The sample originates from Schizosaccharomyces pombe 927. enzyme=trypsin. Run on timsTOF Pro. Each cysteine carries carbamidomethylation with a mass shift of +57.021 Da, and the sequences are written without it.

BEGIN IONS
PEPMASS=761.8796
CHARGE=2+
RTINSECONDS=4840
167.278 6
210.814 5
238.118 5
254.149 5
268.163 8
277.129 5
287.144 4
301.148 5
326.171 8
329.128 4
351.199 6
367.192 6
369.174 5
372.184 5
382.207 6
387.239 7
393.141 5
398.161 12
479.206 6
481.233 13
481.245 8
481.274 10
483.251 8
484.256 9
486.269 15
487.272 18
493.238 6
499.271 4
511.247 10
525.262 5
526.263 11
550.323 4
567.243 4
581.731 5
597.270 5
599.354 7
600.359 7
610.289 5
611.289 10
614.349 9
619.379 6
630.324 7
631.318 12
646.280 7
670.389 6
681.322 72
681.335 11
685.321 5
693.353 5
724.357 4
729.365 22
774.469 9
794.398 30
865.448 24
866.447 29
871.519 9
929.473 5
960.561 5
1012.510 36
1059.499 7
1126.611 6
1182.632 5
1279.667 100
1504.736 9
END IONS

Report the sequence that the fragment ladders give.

The precursor ion (m/z 761.8796, charge 2+) has a neutral mass of 1521.745 Da.

y-ion series, C-terminus onward, starting at 19.018 (water plus a proton):
y(n) 367.192: +348.174 = an unread stretch
y(n) 481.245: +114.053 = N
y(n) 610.289: +129.044 = E
y(n) 681.322: +71.033 = A
y(n) 794.398: +113.076 = L/I
y(n) 865.448: +71.050 = A
y(n) 1012.510: +147.062 = F
y(n) 1182.632: +170.122 = possibly A + V, or G + L/I
y(n) 1279.667: +97.035 = P
Final y -> MH+: 243.08 = possibly D + Q, or E + N, or G + W

Series: b; read from: N-terminus; start: a proton (1.007):
b(n) 398.161: +397.154 = an unread stretch
b(n) 511.247: +113.086 = L/I
b(n) 729.365: +218.118 = possibly A + F

b 398.161 plus y 1182.632 differs from the neutral mass plus two protons by 57.03 = G

What the steps support is [gap 243.08]PGLFALAEN[gap 348.174]; they leave the rest open. Mass does not tell L from I, so L stands for either.

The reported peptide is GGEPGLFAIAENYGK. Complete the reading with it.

- GGE: calculated 243.086, observed 243.08
- YGK: calculated 348.180, observed 348.174
Calculated mass 1521.746 Da; observed 1521.745 Da.

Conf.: very strong
Assignments:
y(3)+ +YGK: 367.192
y(4)+ +N: 481.245
y(5)+ +E: 610.289
y(6)+ +A: 681.322
y(7)+ +I: 794.398
y(8)+ +A: 865.448
y(9)+ +F: 1012.510
y(11)+ +GL: 1182.632
y(12)+ +P: 1279.667
b(5)+: 398.161
b(6)+ +L: 511.247
b(8)+ +FA: 729.365
y(14)-H2O++: 724.357
b(6)-H2O+: 493.238
int(PGLFA): 486.269
int(PGLFAI): 599.354